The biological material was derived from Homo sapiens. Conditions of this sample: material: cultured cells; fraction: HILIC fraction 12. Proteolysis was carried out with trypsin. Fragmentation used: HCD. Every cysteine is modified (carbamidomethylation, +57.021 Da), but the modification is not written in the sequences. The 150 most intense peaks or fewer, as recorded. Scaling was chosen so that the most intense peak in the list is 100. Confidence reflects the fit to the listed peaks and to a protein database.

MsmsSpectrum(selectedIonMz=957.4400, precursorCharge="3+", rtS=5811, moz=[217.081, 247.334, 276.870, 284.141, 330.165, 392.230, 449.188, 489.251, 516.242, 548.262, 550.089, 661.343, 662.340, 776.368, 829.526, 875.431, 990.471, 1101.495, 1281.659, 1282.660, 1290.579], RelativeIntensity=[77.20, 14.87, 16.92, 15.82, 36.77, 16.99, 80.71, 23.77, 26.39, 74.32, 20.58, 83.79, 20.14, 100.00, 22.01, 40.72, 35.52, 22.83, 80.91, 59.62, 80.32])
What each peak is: y6 = 776.368, y5 = 661.343, y3 = 449.188, y11 = 1290.579, b2 = 217.081, y4 = 548.262, y7 = 875.431, b3 = 330.165, y8 = 990.471, b4 = 516.242, y9-17 = 1101.495
Peptide call: SELWKPEAFSQEFGDQDVDLVNCR picked at isotope +1 (likely) / SELWKPEAFSQ(deam)EFGDQDVDLVNCR (unlikely)
A deamidated peptide is hard to tell from a heavier isotope of the unmodified one.
Protein: Lysine-specific demethylase 3B (KDM3B, Q7LBC6); Protein positions: 1426-1449; Observed mass: 2869.298 Da (M+1 peak)